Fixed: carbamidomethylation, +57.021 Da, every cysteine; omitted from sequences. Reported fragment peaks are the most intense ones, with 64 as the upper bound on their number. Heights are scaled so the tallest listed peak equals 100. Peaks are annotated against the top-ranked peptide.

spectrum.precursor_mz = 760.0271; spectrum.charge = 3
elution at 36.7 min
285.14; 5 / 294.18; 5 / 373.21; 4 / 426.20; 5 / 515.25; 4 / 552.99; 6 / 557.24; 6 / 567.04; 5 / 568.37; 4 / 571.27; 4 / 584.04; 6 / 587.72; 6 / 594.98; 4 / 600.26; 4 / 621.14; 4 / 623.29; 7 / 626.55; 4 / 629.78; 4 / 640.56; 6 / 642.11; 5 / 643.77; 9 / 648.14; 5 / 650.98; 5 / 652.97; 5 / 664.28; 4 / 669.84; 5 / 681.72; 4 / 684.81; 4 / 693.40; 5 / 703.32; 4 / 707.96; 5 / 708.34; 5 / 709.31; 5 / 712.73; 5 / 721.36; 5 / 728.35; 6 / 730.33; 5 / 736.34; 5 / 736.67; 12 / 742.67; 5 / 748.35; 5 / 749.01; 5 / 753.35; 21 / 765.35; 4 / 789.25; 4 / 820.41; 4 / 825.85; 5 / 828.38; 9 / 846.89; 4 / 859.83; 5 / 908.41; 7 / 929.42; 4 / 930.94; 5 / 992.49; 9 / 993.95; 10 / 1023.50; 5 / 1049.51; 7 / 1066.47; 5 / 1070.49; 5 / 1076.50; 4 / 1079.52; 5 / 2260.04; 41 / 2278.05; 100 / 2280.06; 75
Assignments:
ion	m/z
y2	294.18
y5	623.29
y9	992.49
y10	1079.52
y19+++	736.34
b5	557.24
b10++	600.26
b11++	643.77
b15++	828.38
b19++	1066.47
b8-H2O	929.42
Sequence: ASFNHFDKDHSGALQAEEFK - high
PTMs: none
Molecular formula: C101H144N28O33
Monoisotopic mass: 2277.0451 Da
Precursor error: +6.3 ppm
Share of listed intensity explained: 12%
Cleavages seen: 7 of 19
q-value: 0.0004
From protein: Actinin alpha 4 (actn4, A0A8C9Z741)
Residues: 765-784
Precursor neutral mass: 2277.059 Da

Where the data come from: Proteins were subjected to digestion with trypsin. The experiment used timsTOF Pro as its mass spectrometer.